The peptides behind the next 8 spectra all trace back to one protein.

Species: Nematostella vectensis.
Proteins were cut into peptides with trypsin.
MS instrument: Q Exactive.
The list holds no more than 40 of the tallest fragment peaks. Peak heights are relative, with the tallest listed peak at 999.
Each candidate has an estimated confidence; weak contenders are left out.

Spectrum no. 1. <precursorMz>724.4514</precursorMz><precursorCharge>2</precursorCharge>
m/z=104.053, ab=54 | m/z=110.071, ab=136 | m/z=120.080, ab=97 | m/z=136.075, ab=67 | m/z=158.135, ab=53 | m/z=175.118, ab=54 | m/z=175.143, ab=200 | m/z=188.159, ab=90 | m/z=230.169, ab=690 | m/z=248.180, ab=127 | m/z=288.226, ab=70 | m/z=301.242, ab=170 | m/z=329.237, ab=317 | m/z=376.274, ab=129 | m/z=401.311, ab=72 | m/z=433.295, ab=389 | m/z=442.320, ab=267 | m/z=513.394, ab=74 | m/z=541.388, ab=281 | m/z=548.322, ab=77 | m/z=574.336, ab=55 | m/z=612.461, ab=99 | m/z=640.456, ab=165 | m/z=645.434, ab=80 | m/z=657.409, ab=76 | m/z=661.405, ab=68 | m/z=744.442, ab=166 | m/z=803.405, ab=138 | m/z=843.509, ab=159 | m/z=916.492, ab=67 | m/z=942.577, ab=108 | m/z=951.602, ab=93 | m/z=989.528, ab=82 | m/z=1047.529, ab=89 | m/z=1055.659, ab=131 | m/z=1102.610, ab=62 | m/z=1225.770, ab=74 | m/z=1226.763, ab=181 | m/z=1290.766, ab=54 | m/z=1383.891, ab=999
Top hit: [TMT6plex]-VLVVM[Oxidation]LDGK[TMT6plex] (firm)
Fragment assignments: whole tag 230.17, y2 433.30, b1 329.24, b3 541.39, b2 442.32, a1 301.24, y5-CH4SO 744.44, b4 640.46, y6-CH4SO 843.51, y8-CH4SO 1055.66, y1 376.27, y7-CH4SO 942.58, a4 612.46, b7-CH4SO 951.60, y3 548.32, a3 513.39, y4 661.41, immonium M 104.05

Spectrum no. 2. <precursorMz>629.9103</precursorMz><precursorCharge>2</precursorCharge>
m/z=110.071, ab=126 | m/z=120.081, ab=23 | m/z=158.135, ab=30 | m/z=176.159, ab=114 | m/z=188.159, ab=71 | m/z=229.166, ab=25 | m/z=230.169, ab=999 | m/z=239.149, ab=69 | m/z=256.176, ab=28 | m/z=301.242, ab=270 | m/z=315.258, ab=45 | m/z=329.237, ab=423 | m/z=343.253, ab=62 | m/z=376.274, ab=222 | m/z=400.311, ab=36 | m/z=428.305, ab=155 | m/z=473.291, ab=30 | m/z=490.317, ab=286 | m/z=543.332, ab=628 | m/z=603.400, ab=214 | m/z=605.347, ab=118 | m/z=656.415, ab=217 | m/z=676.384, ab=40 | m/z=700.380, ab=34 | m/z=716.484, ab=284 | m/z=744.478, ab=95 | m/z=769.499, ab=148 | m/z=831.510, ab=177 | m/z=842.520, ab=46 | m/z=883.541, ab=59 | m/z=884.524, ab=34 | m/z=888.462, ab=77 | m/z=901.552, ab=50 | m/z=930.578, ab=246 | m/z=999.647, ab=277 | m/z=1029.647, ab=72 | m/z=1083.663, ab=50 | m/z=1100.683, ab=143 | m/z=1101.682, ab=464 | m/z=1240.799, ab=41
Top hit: [TMT6plex]-VVDIINK[TMT6plex] (firm)
Fragment assignments: whole tag 230.17, b3 543.33, b1 329.24, y2 490.32, y4 716.48, a1 301.24, y6 930.58, y1 376.27, b4 656.42, y3 603.40, y5 831.51, b2 428.31, b5 769.50, b6 883.54, a2 400.31, y2-NH3 473.29

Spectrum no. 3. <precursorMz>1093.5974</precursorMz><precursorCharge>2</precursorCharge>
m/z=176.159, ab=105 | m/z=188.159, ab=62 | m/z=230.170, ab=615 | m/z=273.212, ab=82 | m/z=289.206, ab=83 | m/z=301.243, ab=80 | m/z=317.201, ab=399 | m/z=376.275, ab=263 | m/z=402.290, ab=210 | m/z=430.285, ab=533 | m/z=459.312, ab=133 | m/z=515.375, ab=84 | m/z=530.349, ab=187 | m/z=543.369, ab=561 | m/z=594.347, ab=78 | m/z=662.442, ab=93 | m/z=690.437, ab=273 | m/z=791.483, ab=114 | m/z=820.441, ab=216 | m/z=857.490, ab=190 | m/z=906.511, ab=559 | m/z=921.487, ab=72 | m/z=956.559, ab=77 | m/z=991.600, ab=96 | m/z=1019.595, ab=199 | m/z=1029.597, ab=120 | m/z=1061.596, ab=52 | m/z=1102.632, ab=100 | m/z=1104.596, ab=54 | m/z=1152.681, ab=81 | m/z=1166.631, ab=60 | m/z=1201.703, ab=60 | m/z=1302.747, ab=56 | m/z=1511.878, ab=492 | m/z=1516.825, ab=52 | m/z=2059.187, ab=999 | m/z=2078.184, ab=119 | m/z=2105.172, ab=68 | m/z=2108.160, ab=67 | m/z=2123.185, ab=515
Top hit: [TMT6plex]-SILFTDIM[Oxidation]VTPEAM[Oxidation]K[TMT6plex] (firm)
Fragment assignments: whole tag 230.17, b3 543.37, b6 906.51, b2 430.29, b1 317.20, b4 690.44, y1 376.28, y5 820.44, a2 402.29, b7 1019.60, y6-CH4SO 857.49, y3-CH4SO 530.35, y2-CH4SO 459.31, b5 791.48, b8-CH4SO 1102.63, a7 991.60, a4 662.44, a3 515.38, a1 289.21, y3 594.35, y7-CH4SO 956.56, y6 921.49, b9-CH4SO 1201.70, b8 1166.63, b10-CH4SO 1302.75, precursor-CH4SO^2 1061.60

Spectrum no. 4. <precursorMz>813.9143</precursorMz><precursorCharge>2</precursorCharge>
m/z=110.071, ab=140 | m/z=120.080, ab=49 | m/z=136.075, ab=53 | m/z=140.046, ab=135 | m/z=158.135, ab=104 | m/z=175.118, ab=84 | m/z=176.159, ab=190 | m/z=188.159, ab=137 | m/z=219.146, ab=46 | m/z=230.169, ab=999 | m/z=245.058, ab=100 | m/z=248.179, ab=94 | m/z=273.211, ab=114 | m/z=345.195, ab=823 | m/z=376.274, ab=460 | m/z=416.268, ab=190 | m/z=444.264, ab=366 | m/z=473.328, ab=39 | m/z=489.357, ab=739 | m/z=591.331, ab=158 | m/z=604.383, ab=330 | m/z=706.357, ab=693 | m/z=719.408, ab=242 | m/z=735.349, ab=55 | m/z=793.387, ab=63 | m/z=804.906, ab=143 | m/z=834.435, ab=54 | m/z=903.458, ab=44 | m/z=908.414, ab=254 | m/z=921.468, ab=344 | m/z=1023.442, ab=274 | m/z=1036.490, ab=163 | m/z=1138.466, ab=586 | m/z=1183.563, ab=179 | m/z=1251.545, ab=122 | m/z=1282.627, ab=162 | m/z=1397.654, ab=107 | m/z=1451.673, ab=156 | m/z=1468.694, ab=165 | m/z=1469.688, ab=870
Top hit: [TMT6plex]-DVFDSDDDLK[TMT6plex] (firm)
Fragment assignments: whole tag 230.17, b1 345.20, y2 489.36, b4 706.36, b8 1138.47, y1 376.27, b2 444.26, y6 921.47, y3 604.38, b7 1023.44, b6 908.41, y4 719.41, a2 416.27, y8 1183.56, y7 1036.49, y9 1282.63, b3 591.33, precursor-H2O^2 804.91, b9 1251.55, b5 793.39, y5 834.44, immonium F 120.08, y6-H2O 903.46

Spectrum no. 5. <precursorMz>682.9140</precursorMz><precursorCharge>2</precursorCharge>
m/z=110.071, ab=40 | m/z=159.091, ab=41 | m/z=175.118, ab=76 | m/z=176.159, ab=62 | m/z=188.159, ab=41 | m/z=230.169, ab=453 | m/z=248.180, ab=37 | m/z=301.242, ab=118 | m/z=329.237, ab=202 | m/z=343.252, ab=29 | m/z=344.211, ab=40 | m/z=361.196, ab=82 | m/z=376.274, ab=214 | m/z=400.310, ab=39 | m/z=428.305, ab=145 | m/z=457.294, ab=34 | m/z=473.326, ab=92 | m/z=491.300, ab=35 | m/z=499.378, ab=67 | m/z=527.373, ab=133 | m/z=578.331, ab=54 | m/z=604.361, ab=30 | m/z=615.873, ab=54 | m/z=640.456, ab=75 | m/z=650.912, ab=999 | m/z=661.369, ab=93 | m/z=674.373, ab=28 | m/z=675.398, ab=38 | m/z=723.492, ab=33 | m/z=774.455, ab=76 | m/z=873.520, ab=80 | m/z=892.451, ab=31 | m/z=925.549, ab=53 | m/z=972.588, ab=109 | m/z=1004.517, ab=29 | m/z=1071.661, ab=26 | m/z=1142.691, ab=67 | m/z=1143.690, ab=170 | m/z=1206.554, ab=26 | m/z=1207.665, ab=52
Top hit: [TMT6plex]-VVVLM[Oxidation]SDK[TMT6plex] (firm)
Fragment assignments: precursor-CH4SO^2 650.91, whole tag 230.17, y1 376.27, b1 329.24, b2 428.31, b3 527.37, a1 301.24, y7-CH4SO 972.59, y4-CH4SO 661.37, y6-CH4SO 873.52, y5-CH4SO 774.46, b4 640.46, a3 499.38, y3 578.33, b7-CH4SO 925.55, a2 400.31, y2 491.30, b5-CH4SO 723.49

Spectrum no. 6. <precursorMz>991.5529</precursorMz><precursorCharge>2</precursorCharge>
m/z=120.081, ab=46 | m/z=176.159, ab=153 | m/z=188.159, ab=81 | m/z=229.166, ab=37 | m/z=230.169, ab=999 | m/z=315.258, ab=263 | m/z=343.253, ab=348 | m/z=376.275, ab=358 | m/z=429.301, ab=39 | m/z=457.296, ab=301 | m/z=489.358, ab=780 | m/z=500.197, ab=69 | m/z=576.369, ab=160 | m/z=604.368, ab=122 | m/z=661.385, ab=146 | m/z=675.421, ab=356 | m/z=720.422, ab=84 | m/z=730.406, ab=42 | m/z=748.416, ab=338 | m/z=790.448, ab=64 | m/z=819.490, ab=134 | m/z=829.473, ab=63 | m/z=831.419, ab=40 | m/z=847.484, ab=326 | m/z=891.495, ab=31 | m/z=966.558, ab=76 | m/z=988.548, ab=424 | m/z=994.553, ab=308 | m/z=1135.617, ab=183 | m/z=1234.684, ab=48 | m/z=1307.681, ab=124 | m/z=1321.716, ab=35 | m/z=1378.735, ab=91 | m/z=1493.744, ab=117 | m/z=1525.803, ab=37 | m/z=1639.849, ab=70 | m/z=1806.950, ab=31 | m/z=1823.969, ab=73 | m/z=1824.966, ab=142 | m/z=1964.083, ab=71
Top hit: [TMT6plex]-INFGSVFPTDADLK[TMT6plex] (firm)
Fragment assignments: whole tag 230.17, y2 489.36, y7 988.55, y1 376.28, y4 675.42, b1 343.25, b5 748.42, b6 847.48, b7 994.55, b2 457.30, a1 315.26, y8 1135.62, a3 576.37, b4 661.39, a6 819.49, b10 1307.68, b3 604.37, b12 1493.74, a5 720.42, a7 966.56, y13 1639.85, int. PTDAD 500.20, y5 790.45, b6-H2O 829.47, y9 1234.68, immonium F 120.08, b5-H2O 730.41, a2 429.30, y12 1525.80, y10 1321.72, y6 891.50

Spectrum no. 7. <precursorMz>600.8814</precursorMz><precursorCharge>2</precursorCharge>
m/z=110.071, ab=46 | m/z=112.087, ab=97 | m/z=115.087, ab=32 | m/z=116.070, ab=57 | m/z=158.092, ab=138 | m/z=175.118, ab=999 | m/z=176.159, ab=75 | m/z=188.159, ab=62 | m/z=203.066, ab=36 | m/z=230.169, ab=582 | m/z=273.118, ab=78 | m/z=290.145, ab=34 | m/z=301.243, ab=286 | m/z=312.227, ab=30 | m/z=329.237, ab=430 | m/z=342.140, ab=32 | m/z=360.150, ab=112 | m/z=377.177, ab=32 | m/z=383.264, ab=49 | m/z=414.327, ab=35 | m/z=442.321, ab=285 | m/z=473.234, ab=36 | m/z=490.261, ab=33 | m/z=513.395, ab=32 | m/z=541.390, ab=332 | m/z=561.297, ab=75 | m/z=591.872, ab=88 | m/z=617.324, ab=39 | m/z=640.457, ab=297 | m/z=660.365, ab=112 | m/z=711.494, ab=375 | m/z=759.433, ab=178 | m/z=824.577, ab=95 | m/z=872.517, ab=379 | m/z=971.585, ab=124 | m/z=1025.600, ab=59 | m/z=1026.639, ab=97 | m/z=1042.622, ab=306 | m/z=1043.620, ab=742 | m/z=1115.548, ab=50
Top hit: [TMT6plex]-VIVVALSDR (firm)
Fragment assignments: y1 175.12, whole tag 230.17, b1 329.24, y8 872.52, b5 711.49, b3 541.39, b4 640.46, a1 301.24, b2 442.32, y7 759.43, y1-NH3 158.09, y6 660.37, y3-NH3 360.15, immonium R-NH3 112.09, b8 1026.64, b6 824.58, precursor-H2O^2 591.87, y2-NH3 273.12, y5 561.30, int. IVVA 383.26, int. SD 203.07, y4-NH3 473.23, a2 414.33, y2 290.15, y4 490.26, y3 377.18, a3 513.40, int. IVV 312.23

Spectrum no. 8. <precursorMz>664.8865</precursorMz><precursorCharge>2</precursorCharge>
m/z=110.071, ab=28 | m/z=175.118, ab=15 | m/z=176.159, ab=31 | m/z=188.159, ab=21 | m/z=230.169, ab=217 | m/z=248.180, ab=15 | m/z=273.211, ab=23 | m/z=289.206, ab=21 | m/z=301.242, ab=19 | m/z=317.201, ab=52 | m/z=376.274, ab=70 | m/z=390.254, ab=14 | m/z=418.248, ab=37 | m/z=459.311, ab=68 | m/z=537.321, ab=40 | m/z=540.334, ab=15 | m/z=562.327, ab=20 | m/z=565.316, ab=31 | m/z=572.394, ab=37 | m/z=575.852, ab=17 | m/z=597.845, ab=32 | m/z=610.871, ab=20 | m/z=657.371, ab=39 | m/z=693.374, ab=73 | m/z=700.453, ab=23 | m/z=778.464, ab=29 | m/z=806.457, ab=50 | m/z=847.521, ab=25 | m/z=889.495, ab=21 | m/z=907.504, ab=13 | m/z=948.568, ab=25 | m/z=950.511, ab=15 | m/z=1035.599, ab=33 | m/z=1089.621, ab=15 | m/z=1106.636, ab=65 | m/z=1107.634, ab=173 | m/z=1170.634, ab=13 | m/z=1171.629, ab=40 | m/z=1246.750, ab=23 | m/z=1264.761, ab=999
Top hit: [TMT6plex]-STFQLM[Oxidation]K[TMT6plex] (firm)
Fragment assignments: whole tag 230.17, b4 693.37, y1 376.27, y2-CH4SO 459.31, b1 317.20, b5 806.46, a3 537.32, b2 418.25, y3-CH4SO 572.39, b3 565.32, a5 778.46, y5-CH4SO 847.52, y6-CH4SO 948.57, y4-CH4SO 700.45, a1 289.21, b6-CH4SO 889.50, a2 390.25

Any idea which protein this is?
VWFA domain-containing protein (NEMVEDRAFT_v1g207953, A7S7E3).